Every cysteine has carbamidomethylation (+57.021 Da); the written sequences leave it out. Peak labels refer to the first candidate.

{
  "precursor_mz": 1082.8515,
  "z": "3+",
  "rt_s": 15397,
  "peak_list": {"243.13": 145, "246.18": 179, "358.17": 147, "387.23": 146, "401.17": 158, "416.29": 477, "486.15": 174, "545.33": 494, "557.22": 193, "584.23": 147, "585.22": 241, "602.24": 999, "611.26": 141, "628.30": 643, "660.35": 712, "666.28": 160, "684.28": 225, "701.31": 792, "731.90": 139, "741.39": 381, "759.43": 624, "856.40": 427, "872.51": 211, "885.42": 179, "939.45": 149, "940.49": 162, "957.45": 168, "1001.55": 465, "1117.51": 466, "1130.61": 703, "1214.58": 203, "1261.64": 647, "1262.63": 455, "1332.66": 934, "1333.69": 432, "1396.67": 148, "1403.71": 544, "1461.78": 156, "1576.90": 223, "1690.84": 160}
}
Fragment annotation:
  246.18 y2
  416.29 y4
  545.33 y5
  660.35 y6
  759.43 y7
  872.51 y8
  1001.55 y9
  1130.61 y10
  1261.64 y11
  1332.66 y12
  1403.71 y13
  1690.84 y15
  602.24 b6
  701.31 b7
  486.15 b5-NH3
  584.23 b6-H2O
  585.22 b6-NH3
  684.28 b7-NH3
  243.13 EL internal
  358.17 SGNV internal
  401.17 PSDT internal
  628.30 PSDTNI internal
Proposed sequence: DESGNVVPSDTNILDTWAAMEELVDEGLVK, 90%
Chemical formula: C139H220N34O53S; Calculated mass: 3245.5286 Da; Share of listed intensity explained: 69%; Cleavages seen: 14 of 29; Protein match: Aldo-keto reductase family 1 member B1 (AKR1B1, P15121); Location: 126-155; Species: Homo sapiens; Neutral mass: 3245.533 Da; Residues the ladder does not order: D1-V6, P8-D15, T16-W17, G27-L28, V29-K30

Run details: Sample origin: Homo sapiens. Conditions of this sample: material: colon mucosa biopsy (sigmoid); clinical group: ulcerative colitis (non-inflamed tissue); method: nanoLC C18, Q Exactive Plus, positive DDA, label-free. Fragmentation = HCD.